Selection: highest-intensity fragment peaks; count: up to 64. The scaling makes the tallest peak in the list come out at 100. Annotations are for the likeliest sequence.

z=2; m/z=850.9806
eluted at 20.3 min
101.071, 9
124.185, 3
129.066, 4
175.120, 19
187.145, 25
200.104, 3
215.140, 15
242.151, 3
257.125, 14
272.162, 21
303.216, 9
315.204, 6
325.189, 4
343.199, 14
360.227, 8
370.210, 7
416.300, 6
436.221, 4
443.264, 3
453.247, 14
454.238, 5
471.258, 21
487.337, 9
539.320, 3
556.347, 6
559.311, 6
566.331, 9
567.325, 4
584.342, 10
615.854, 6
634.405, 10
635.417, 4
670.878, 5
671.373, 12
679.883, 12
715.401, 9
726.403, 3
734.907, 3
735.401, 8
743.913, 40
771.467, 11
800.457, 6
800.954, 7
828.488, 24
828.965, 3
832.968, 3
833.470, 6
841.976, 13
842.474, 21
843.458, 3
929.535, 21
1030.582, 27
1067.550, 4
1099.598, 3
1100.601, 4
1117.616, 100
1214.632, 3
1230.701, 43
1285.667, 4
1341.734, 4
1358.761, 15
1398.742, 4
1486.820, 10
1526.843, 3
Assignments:
* 175.120 = y1
* 303.216 = y2
* 416.300 = y3
* 487.337 = y4
* 634.405 = y5
* 771.467 = y6
* 828.488 = y7
* 929.535 = y8
* 1030.582 = y9
* 1117.616 = y10
* 559.311 = y10^2+
* 1230.701 = y11
* 615.854 = y11^2+
* 1358.761 = y12
* 679.883 = y12^2+
* 715.401 = y13^2+
* 1486.820 = y14
* 743.913 = y14^2+
* 800.457 = y15^2+
* 215.140 = b2
* 272.162 = b3
* 343.199 = b4
* 471.258 = b5
* 584.342 = b6
* 671.373 = b7
* 1067.550 = b11
* 1214.632 = b12
* 1285.667 = b13
* 1398.742 = b14
* 1526.843 = b15
* 1099.598 = y10-H2O
* 1341.734 = y12-NH3
* 670.878 = y12-H2O^2+
* 734.907 = y14-H2O^2+
* 735.401 = y14-NH3^2+
* 325.189 = b4-H2O
* 453.247 = b5-H2O
* 566.331 = b6-H2O
* 187.145 = a2
* 315.204 = a4
* 443.264 = a5
* 556.347 = a6
* 841.976 = precursor-H2O^2+
* 842.474 = precursor-NH3^2+
* 129.066 = int. GA
* 200.104 = int. AQ
* 242.151 = int. QI
* 257.125 = int. GAQ
* 370.210 = int. LGAQ
* 101.071 = immonium Q
* 800.954 = y15^2+ isotope
* 1100.601 = y10-H2O isotope
Possible identities:
1. TLGAQISTTGHFAIKR	very strong
Molecular formula: C75H125N23O22 | Bond coverage: 15 of 15 | Protein match: Amino acid ABC transporter, periplasmic amino acid-binding protein (DVU_1238, Q72CP5) | Position in protein: 131-146 | Protein's organism: Nitratidesulfovibrio vulgaris | Precursor neutral mass: 1699.947 Da

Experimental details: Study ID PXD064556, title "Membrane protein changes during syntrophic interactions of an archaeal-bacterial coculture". Species listed for the study: Nitratidesulfovibrio vulgaris str. Hildenborough and Methanococcus maripaludis S2. Sample details: material: whole cells; medium: CCMA medium, anaerobic, 37 °C; time: stationary phase. Protease used: trypsin. The peptide ions were fragmented by HCD; the mass spectrometer was Orbitrap Exploris 480.